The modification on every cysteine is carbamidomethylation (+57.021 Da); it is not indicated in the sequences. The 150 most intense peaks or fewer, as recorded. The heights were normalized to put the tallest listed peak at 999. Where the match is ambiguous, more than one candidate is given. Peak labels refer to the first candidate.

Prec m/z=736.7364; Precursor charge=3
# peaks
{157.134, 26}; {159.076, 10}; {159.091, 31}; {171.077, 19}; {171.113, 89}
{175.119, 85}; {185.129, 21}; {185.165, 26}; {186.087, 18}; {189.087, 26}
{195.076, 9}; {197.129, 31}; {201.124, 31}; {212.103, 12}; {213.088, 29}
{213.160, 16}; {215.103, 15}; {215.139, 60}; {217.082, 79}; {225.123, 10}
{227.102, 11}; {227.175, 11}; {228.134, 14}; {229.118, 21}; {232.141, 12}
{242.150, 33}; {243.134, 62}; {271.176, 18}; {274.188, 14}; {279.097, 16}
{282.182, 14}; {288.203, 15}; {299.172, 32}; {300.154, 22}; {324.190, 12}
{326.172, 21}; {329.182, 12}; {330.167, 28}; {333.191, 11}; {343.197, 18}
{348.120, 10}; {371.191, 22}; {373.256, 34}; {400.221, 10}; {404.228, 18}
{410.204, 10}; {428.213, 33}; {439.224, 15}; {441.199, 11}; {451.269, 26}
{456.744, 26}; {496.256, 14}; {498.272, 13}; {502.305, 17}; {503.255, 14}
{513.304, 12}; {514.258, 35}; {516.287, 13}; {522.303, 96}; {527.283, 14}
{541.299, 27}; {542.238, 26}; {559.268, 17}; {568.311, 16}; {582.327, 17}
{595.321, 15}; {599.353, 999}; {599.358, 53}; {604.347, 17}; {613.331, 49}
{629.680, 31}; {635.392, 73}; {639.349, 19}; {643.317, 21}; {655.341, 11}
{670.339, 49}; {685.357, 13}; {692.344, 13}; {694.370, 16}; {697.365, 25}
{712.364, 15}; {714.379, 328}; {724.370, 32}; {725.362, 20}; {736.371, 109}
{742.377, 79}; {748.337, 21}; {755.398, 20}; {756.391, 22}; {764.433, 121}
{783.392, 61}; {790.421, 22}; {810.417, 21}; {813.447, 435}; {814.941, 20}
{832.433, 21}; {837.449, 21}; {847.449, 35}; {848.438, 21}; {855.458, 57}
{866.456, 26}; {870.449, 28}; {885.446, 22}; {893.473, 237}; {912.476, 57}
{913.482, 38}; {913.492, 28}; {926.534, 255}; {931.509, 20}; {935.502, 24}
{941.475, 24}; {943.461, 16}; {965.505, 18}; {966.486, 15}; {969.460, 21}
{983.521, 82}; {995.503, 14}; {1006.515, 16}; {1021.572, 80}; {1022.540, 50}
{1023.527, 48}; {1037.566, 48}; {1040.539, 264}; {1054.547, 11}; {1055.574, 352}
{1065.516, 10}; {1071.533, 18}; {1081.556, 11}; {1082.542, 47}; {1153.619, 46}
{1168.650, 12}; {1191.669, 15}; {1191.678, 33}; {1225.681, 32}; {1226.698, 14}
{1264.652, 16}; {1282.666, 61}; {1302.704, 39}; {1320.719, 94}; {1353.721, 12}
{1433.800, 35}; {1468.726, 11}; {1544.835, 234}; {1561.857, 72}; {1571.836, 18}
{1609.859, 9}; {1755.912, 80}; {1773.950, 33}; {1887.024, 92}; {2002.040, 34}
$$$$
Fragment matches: 159.076 is internal-AS; 171.113 is b2; 175.119 is y1; 185.165 is internal-IV-CO; 186.087 is internal-QG; 201.124 is internal-VE-CO; 213.088 is internal-DP; 213.160 is internal-IV; 215.103 is internal-VD; 215.139 is internal-EL-CO; 225.123 is internal-EL-H2O; 227.102 is internal-PE; 229.118 is internal-VE; 242.150 is b3; 243.134 is internal-EL; 274.188 is y2; 299.172 is internal-LGAG; 300.154 is internal-ELG; 326.172 is internal-PEV; 329.182 is b4; 371.191 is internal-ELGA; 373.256 is y3; 441.199 is internal-VDPE; 496.256 is b6-H2O; 514.258 is b6; 582.327 is y5-NH3; 595.321 is b7-H2O; 599.353 is y5; 613.331 is b7; 714.379 is y6; 724.370 is b8-H2O; 742.377 is b8; 813.447 is y7; 837.449 is b9-H2O; 855.458 is b9; 912.476 is b10; 913.482 is b10 M+1; 926.534 is y8; 931.509 is y18-H2O++; 965.505 is b11-H2O; 966.486 is b11-NH3; 983.521 is b11; 1037.566 is y9-H2O; 1040.539 is b12; 1055.574 is y9; 1153.619 is b13; 1168.650 is y10; 1225.681 is y11; 1264.652 is b14-H2O; 1282.666 is b14; 1609.859 is b17
Peptide candidates:
  VAASQGVELGAGIEIVDPEVVR [99%]
Precursor mass error: +3.4 ppm
Explained intensity: 56%
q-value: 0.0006
Residues the ladder does not order: V1-A2, Q5-G6, P18-E19

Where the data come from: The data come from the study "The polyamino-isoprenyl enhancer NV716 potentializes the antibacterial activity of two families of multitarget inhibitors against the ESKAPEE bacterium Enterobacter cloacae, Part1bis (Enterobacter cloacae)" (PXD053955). The sample is from Enterobacter cloacae. Sample conditions: strain: ATCC 23355; material: cell lysate; extract: streptavidin enrichment of click-labelled proteins. Protease: trypsin. Note that the instrument was Q Exactive Plus. Fragment m/z values are singly charged equivalents where a charge could be assigned, and as recorded otherwise.